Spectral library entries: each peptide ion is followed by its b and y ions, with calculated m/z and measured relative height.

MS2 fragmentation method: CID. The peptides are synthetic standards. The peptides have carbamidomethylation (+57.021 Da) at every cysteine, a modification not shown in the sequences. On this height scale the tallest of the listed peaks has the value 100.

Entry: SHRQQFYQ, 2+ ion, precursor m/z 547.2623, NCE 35
> 225.098, 9.0 [b2]
> 310.140, 23.0 [y2]
> 381.199, 6.0 [b3]
> 392.696, 17.0 [b6²⁺]
> 457.208, 9.0 [y3]
> 474.228, 100.0 [b7²⁺]
> 503.746, 5.0 [y7²⁺]
> 509.258, 7.0 [b4]
> 585.267, 1.0 [y4]
> 637.316, 20.0 [b5]
> 713.325, 1.0 [y5]
> 784.385, 35.0 [b6]
> 869.426, 19.0 [y6]
> 947.448, 37.0 [b7]

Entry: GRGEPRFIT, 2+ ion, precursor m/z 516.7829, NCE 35
> 214.130, 6.0 [b2]
> 233.150, 4.0 [y2]
> 271.151, 3.0 [b3]
> 327.178, 23.0 [b6²⁺]
> 380.218, 1.0 [y3]
> 400.194, 100.0 [b4]
> 410.222, 2.0 [y7²⁺]
> 457.254, 43.0 [b8²⁺]
> 488.272, 7.0 [y8²⁺]
> 497.247, 4.0 [b5]
> 633.372, 81.0 [y5]
> 762.414, 1.0 [y6]
> 819.436, 14.0 [y7]
> 913.500, 2.0 [b8]

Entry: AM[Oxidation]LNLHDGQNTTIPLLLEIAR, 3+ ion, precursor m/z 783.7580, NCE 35
> 357.729, 3.0 [y6²⁺]
> 359.240, 3.0 [y3]
> 462.797, 26.0 [y8²⁺]
> 488.283, 9.0 [y4]
> 519.340, 3.0 [y9²⁺]
> 555.753, 3.0 [b10²⁺]
> 601.367, 10.0 [y5]
> 606.277, 6.0 [b11²⁺]
> 656.801, 14.0 [b12²⁺]
> 677.409, 3.0 [y12²⁺]
> 696.350, 15.0 [b6]
> 713.343, 37.0 [b13²⁺]
> 714.451, 13.0 [y6]
> 741.438, 3.0 [y13²⁺]
> 761.870, 10.0 [b14²⁺]
> 769.949, 1.0 [y14²⁺]
> 811.377, 2.0 [b7]
> 818.412, 2.0 [b15²⁺]
> 827.535, 3.0 [y7]
> 868.398, 1.0 [b8]
> 874.954, 5.0 [b16²⁺]
> 895.992, 3.0 [y16²⁺]
> 924.588, 100.0 [y8]
> 931.496, 6.0 [b17²⁺]
> 952.534, 6.0 [y17²⁺]
> 996.457, 6.0 [b9]
> 1009.555, 3.0 [y18²⁺]
> 1037.672, 11.0 [y9]
> 1052.559, 5.0 [b19²⁺]
> 1066.097, 2.0 [y19²⁺]
> 1088.078, 4.0 [b20²⁺]
> 1110.500, 2.0 [b10]
> 1138.719, 7.0 [y10]
> 1139.615, 4.0 [y20²⁺]
> 1239.767, 2.0 [y11]
> 1312.595, 2.0 [b12]
> 1425.679, 12.0 [b13]

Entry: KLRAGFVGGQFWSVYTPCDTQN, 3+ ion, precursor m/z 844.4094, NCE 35
> 386.745, 3.0 [b7²⁺]
> 443.767, 1.0 [b9²⁺]
> 507.796, 5.0 [b10²⁺]
> 581.330, 9.0 [b11²⁺]
> 637.225, 2.0 [y5]
> 673.414, 2.0 [b6]
> 674.370, 31.0 [b12²⁺]
> 717.886, 15.0 [b13²⁺]
> 734.277, 33.0 [y6]
> 767.420, 42.0 [b14²⁺]
> 772.483, 3.0 [b7]
> 829.504, 3.0 [b8]
> 835.325, 15.0 [y7]
> 848.952, 5.0 [b15²⁺]
> 886.526, 2.0 [b9]
> 899.475, 100.0 [b16²⁺]
> 948.002, 2.0 [b17²⁺]
> 998.388, 12.0 [y8]
> 1014.584, 2.0 [b10]
> 1028.017, 14.0 [b18²⁺]
> 1085.531, 20.0 [b19²⁺]
> 1097.457, 3.0 [y9]
> 1136.054, 28.0 [b20²⁺]
> 1145.521, 4.0 [y20²⁺]
> 1184.489, 8.0 [y10]
> 1200.084, 62.0 [b21²⁺]
> 1202.063, 4.0 [y21²⁺]
> 1370.568, 2.0 [y11]

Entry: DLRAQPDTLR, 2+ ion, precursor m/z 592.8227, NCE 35
> 175.119, 1.0 [y1]
> 389.251, 15.0 [y3]
> 478.767, 2.0 [y8²⁺]
> 535.309, 100.0 [y9²⁺]
> 584.315, 5.0 [b5]
> 601.330, 4.0 [y5]
> 681.368, 5.0 [b6]
> 729.389, 1.0 [y6]
> 796.395, 14.0 [b7]
> 800.426, 4.0 [y7]
> 897.442, 2.0 [b8]
> 1010.527, 2.0 [b9]

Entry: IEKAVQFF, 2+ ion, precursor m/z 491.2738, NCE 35
> 166.086, 34.0 [y1]
> 243.134, 45.0 [b2]
> 313.155, 99.0 [y2]
> 335.200, 3.0 [b6²⁺]
> 370.211, 2.0 [y6²⁺]
> 371.229, 11.0 [b3]
> 408.734, 52.0 [b7²⁺]
> 434.732, 4.0 [y7²⁺]
> 441.213, 58.0 [y3]
> 442.266, 28.0 [b4]
> 540.282, 10.0 [y4]
> 541.334, 60.0 [b5]
> 611.319, 15.0 [y5]
> 669.393, 99.0 [b6]
> 739.414, 100.0 [y6]
> 816.461, 79.0 [b7]
> 868.456, 15.0 [y7]

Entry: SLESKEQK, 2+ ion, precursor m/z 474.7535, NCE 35
> 147.113, 7.9 [y1]
> 201.123, 55.6 [b2]
> 275.171, 27.0 [y2]
> 330.166, 11.1 [b3]
> 337.671, 1.6 [b6²⁺]
> 374.695, 34.9 [y6²⁺]
> 401.701, 3.2 [b7²⁺]
> 404.214, 9.5 [y3]
> 417.198, 11.1 [b4]
> 431.237, 23.8 [y7²⁺]
> 532.309, 7.9 [y4]
> 545.293, 7.9 [b5]
> 619.341, 81.0 [y5]
> 674.336, 46.0 [b6]
> 748.384, 100.0 [y6]
> 802.394, 11.1 [b7]

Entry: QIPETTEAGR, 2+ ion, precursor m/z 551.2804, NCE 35
> 232.140, 2.0 [y2]
> 242.150, 19.0 [b2]
> 303.178, 4.0 [y3]
> 430.709, 100.0 [y8²⁺]
> 432.220, 4.0 [y4]
> 533.268, 20.0 [y5]
> 634.315, 4.0 [y6]
> 763.358, 2.0 [y7]
> 860.411, 87.0 [y8]
> 927.442, 1.0 [b9]

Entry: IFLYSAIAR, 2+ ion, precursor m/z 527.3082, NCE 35
> 215.642, 1.0 [y4²⁺]
> 246.156, 4.0 [y2]
> 261.160, 42.0 [b2]
> 359.240, 7.0 [y3]
> 374.244, 21.0 [b3]
> 397.232, 4.0 [y7²⁺]
> 430.277, 9.0 [y4]
> 470.766, 12.0 [y8²⁺]
> 517.309, 25.0 [y5]
> 537.307, 3.0 [b4]
> 624.339, 3.0 [b5]
> 680.373, 47.0 [y6]
> 695.376, 5.0 [b6]
> 793.457, 100.0 [y7]
> 808.460, 4.0 [b7]
> 879.497, 2.0 [b8]
> 940.525, 6.0 [y8]